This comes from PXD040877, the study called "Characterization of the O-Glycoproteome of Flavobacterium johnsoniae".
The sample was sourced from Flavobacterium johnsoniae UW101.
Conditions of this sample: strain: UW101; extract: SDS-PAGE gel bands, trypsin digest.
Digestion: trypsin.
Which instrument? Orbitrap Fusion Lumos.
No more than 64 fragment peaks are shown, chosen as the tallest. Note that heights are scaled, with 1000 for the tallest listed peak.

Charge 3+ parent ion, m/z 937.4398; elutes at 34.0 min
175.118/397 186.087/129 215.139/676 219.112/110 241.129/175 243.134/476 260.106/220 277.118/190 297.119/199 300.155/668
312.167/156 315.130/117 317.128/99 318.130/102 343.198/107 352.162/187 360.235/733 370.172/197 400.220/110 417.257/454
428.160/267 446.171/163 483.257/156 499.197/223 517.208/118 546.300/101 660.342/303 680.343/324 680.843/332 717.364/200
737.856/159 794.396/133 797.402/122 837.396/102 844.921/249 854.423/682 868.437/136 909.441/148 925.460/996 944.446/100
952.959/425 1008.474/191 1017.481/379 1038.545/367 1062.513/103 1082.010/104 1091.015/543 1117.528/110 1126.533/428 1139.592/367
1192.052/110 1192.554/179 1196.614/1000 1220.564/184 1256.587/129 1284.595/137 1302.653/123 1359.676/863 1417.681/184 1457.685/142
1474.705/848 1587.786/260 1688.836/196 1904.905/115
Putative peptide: IEGAGMAFESETIDYGTIAH(cam)NADGKR, likely; or IEGAGMAFESETIDYGTIAHNADGK(cam)R, long shot
The site of the modification is ambiguous.
Observed mass: 2809.298 Da
Explained peaks (first sequence):
175.12  y(1)
186.09  int(NA)
215.14  a(2)
219.11  int(AF)
243.13  b(2)
260.11  int(AGM)
277.12  int(FE)
300.16  b(3)
315.13  int(EGAG)
317.13  int(GAGM)
318.13  int(SET)
343.20  int(GTIA)
360.24  y(3)
546.30  y(5)
660.34  y(6)
680.34  y(12)^2
680.84  y(12)^2 iso1
737.86  y(13)^2
794.40  y(14)^2
837.40  y(7)-NH3
844.92  y(15)^2
854.42  y(7)
909.44  y(16)^2
925.46  y(8)
944.45  y(17)-NH3^2
952.96  y(17)^2
1008.47  y(18)-H2O^2
1017.48  y(18)^2
1038.55  y(9)
1082.01  y(19)-H2O^2
1091.02  y(19)^2
1117.53  y(20)-H2O^2
1126.53  y(20)^2
1139.59  y(10)
1192.05  y(21)^2
1192.55  y(21)^2 iso1
1196.61  y(11)
1220.56  y(22)^2
1284.60  y(24)^2
1359.68  y(12)
1457.69  y(13)-NH3
1474.71  y(13)
1587.79  y(14)
1688.84  y(15)
1904.91  y(17)